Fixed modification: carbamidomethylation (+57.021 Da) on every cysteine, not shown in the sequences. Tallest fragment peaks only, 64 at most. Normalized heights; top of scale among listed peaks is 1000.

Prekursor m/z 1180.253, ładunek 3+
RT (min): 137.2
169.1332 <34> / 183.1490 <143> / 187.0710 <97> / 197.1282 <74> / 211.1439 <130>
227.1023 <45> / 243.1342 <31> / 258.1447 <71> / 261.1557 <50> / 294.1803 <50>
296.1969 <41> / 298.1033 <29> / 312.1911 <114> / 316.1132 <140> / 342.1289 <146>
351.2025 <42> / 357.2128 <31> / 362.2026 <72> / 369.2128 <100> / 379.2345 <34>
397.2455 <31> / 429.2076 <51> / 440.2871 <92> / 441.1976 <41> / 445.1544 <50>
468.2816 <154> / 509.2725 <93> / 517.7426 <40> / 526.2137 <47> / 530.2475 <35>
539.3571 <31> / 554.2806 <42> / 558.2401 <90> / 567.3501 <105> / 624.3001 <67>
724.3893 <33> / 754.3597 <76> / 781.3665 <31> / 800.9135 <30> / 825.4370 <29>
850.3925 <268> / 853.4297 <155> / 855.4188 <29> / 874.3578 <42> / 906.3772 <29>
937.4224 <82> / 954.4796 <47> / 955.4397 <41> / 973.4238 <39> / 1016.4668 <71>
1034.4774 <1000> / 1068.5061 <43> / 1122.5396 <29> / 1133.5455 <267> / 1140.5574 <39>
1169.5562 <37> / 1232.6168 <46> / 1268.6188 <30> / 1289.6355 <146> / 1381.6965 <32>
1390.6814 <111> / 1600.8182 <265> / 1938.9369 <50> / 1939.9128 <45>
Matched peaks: 169.1332 = internal PV-CO; 183.1490 = internal LP-CO; 187.0710 = b2; 197.1282 = internal PV; 211.1439 = internal LP; 227.1023 = internal EP; 243.1342 = internal EI; 258.1447 = internal TGV; 261.1557 = y3; 294.1803 = internal PIT-H2O; 296.1969 = internal PVV; 298.1033 = b3-H2O; 312.1911 = internal PIT; 316.1132 = b3; 342.1289 = internal PED; 357.2128 = internal TGVV; 362.2026 = y4; 369.2128 = internal PITG; 397.2455 = internal PVVT; 441.1976 = internal PEDV; 468.2816 = internal PITGV; 509.2725 = y5; 517.7426 = y10++; 526.2137 = internal PSPED; 530.2475 = a5; 554.2806 = internal PEDVL; 558.2401 = b5; 567.3501 = internal PITGVV; 624.3001 = y6; 754.3597 = b7; 800.9135 = y16++; 825.4370 = a8; 850.3925 = y8; 853.4297 = b8; 937.4224 = y9; 954.4796 = b9; 1016.4668 = y10-H2O; 1034.4774 = y10; 1122.5396 = b10-H2O; 1133.5455 = y11; 1140.5574 = b10; 1232.6168 = y12; 1289.6355 = y13; 1390.6814 = y14; 1600.8182 = y16; 1938.9369 = b18
Best candidate: GEEIEPVVTWGTSPEDVLPITGVVPSPEDFTGGK
How sure: 98%
Chemical formula: C159H244N36O55
Backbone bonds with an ion: 19 of 33
From protein: 3-isopropylmalate dehydratase large subunit (leuC, Q5LX06)
Neutral mass: 3537.737 Da

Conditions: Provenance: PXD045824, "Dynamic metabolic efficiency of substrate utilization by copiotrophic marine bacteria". The study covers Alteromonas macleodii and Ruegeria pomeroyi DSS-3. Conditions of this sample: strain: DSS-3; material: cells; medium: acetate. The peptides result from digestion with trypsin. Spectrometer: Orbitrap Fusion.